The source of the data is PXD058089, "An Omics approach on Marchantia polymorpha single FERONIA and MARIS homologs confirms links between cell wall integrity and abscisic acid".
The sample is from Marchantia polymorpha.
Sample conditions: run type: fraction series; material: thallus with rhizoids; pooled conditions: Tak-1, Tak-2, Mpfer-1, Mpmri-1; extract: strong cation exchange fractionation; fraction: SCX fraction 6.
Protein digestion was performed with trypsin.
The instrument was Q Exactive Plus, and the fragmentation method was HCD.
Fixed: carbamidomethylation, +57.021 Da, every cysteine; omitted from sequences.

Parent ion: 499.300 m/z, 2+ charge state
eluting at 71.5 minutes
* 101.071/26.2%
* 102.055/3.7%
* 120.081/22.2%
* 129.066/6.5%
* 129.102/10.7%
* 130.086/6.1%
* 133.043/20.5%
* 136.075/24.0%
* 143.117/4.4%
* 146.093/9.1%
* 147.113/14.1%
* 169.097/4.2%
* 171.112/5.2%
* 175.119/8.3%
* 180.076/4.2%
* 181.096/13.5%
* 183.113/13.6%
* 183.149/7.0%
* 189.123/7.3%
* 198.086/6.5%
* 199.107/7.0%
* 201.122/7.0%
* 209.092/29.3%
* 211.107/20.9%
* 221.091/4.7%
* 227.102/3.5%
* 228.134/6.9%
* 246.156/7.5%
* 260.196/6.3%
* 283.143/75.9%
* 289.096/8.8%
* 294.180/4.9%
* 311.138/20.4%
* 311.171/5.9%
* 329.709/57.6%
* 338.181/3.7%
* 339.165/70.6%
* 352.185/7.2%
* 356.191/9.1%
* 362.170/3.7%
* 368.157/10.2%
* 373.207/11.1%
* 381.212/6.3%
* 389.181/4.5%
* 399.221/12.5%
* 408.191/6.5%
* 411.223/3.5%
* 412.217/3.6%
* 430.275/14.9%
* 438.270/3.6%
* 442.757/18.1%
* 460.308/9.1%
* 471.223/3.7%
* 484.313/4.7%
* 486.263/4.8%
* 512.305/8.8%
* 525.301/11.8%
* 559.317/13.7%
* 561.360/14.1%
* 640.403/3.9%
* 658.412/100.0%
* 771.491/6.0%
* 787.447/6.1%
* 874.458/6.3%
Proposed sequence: EPIPTSLLK
How sure: 0.99
Elemental formula: C46H80N10O14 | Monoisotopic mass: 996.5855 Da | Share of listed intensity explained: 34% | Protein match: Kinesin-like calmodulin-binding protein (AXG93_4225s1170, A0A176WSK4) | Location: 279-287 | Taxon: Marchantia polymorpha
Annotation:
ion	m/z
y(1) +K	147.11
y(2) +L	260.20
y(4) +SL	460.31
y(5) +T	561.36
y(6) +P	658.41
y(6)²⁺	329.71
y(7) +I	771.49
b(2) +EP	227.10
y(1)-H2O	129.10
y(1)-NH3	130.09
y(6)-H2O	640.40
b(2)-H2O	209.09
a(1)	102.06
a(2)	199.11
internal-IPTS	399.22
internal-PTSLL	512.31